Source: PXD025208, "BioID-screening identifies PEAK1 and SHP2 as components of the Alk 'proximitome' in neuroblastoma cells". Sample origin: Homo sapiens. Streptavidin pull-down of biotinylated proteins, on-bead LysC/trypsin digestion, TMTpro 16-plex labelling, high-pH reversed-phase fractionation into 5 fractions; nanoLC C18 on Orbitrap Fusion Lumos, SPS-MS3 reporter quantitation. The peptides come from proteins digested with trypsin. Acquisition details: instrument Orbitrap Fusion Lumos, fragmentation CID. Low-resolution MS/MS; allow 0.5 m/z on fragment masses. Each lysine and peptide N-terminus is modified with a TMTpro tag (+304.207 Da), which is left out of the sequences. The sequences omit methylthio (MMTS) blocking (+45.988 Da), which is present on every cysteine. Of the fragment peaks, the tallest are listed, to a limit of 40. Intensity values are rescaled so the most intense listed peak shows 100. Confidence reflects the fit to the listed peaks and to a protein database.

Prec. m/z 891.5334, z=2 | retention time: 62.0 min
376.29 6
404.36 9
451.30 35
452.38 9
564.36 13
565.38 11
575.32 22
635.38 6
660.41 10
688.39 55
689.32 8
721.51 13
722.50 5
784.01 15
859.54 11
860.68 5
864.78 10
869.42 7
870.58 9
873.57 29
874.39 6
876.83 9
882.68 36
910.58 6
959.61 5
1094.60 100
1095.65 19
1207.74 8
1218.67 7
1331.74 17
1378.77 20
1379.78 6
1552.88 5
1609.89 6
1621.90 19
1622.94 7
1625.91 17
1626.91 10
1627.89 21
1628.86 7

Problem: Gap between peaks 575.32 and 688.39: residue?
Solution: The observed gap, 113.07, agrees with the residue mass of leucine or isoleucine (L/I), 113.08.

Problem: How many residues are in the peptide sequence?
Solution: Length: 12 residues.

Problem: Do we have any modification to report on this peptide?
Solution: No, there is none to report.

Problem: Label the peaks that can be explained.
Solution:
a1	376.29
b1	404.36
y1	451.30
y1 13C	452.38
y2	564.36
b3	575.32
y3	635.38
a4	660.41
b4	688.39
b4 13C	689.32
y4	722.50
precursor-H2O(2+)	882.68
y6	910.58
b7	959.61
y8	1094.60
y8 13C	1095.65
y9	1207.74
b10	1218.67
b11	1331.74
y11	1378.77
y11 13C	1379.78

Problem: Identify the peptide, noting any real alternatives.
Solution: VGNIPSSTSALK (99%)